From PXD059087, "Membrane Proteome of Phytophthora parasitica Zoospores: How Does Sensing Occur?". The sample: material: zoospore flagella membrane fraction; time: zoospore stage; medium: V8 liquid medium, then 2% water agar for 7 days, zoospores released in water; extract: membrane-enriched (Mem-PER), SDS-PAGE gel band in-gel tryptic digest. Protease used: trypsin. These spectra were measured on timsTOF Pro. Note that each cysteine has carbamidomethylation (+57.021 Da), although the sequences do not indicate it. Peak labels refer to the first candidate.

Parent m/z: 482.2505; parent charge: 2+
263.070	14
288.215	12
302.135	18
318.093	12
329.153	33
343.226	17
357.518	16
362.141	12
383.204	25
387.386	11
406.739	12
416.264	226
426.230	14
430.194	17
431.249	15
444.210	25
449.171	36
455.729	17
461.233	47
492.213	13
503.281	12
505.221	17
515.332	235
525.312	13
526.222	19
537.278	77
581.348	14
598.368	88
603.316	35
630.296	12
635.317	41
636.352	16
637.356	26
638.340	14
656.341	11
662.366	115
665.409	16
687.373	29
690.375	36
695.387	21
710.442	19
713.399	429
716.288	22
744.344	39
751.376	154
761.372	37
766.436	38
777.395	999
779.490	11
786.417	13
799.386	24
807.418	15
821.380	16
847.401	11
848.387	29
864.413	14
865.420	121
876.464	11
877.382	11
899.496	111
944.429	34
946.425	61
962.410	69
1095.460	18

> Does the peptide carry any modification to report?
Yes, it has oxidation on M4.

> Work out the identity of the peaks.
y4 = 416.264, y5 = 515.332, y6 = 662.366, y7 = 777.395, y8 = 876.464, b3 = 302.135, b4 = 449.171, y6-CH4SO = 598.368, y7-CH4SO = 713.399, int(DM(ox)) = 263.070, int(VDM(ox)) = 362.141

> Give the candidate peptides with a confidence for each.
SVDM(ox)VGAIR
Match probability: 0.99